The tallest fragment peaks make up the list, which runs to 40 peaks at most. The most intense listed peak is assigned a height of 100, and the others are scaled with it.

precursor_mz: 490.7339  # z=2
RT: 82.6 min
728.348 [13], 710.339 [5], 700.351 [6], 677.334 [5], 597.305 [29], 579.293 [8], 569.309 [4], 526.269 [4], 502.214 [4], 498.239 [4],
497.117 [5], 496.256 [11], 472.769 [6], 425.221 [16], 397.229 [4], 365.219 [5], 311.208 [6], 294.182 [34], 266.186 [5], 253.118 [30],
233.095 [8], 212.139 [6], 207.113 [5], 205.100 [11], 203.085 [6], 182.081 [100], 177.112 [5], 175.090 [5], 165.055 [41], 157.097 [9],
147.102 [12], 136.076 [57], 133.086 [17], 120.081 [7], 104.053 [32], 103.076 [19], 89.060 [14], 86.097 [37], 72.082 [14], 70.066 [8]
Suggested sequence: TMAPPVMAY
Confidence: very high, 99%
PTMs: none; Calculated mass: 979.4507 Da; Precursor mass error: +2.6 ppm; Share of listed intensity explained: 67%; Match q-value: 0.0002; Species: Homo sapiens; Observed mass: 979.453 Da; Residues the ladder does not order: T1-M2
Peaks accounted for: 182.081 y1, 253.118 y2, 677.334 y6, 233.095 b2, 498.239 b5, 597.305 b6, 728.348 b7, 579.293 b6-H2O, 710.339 b7-H2O, 205.100 a2, 569.309 a6, 700.351 a7, 175.090 internal MA-CO, 203.085 internal MA, 294.182 internal PPV, 365.219 internal APPV, 425.221 internal PPVM, 496.256 internal PPVMA, 70.066 Imm-P, 72.082 Imm-V, 104.053 Imm-M, 136.076 Imm-Y

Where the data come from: This sample is of Homo sapiens origin. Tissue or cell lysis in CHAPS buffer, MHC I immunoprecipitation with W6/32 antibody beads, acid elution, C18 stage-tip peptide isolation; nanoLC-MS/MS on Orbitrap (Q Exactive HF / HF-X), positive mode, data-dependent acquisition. Experimental condition: extract: MHC class I immunoprecipitated peptides. Protease: none.